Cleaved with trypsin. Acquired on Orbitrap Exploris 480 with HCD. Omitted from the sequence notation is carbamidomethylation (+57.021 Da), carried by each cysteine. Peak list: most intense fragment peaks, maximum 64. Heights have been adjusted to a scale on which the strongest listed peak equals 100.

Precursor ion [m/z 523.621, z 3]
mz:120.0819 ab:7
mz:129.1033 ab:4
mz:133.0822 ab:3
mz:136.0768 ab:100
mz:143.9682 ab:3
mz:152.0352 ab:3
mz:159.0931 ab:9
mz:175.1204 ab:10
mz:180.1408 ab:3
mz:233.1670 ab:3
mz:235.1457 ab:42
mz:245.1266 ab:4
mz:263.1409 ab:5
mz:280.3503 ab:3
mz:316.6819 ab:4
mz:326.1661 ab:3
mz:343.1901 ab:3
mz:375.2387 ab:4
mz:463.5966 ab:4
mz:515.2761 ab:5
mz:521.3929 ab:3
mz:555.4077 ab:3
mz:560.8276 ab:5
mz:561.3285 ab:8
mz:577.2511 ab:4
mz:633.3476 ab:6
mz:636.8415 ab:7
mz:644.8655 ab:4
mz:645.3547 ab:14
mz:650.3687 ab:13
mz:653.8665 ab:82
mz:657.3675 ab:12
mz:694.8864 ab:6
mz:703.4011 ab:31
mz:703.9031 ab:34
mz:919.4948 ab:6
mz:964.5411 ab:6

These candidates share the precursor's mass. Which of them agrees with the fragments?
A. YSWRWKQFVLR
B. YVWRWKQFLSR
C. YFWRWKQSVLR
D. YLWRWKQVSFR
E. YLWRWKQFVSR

Answer B: YVWRWKQFLSR.

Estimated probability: 99%
Labelled peaks: y1 175.1204 | y3 375.2387 | y5 650.3687 | y7 964.5411 | y8++ 560.8276 | y9++ 653.8665 | y10++ 703.4011 | b2 263.1409 | b6 919.4948 | y5-NH3 633.3476 | y5-H2O++ 316.6819 | y9-H2O++ 644.8655 | y10-NH3++ 694.8864 | b2-H2O 245.1266 | b7-H2O++ 515.2761 | b9-H2O++ 645.3547 | a2 235.1457 | internal WR 343.1901 | internal WRWK 657.3675 | imm(F) 120.0819 | imm(Y) 136.0768 | imm(W) 159.0931 | y10++ isotope 703.9031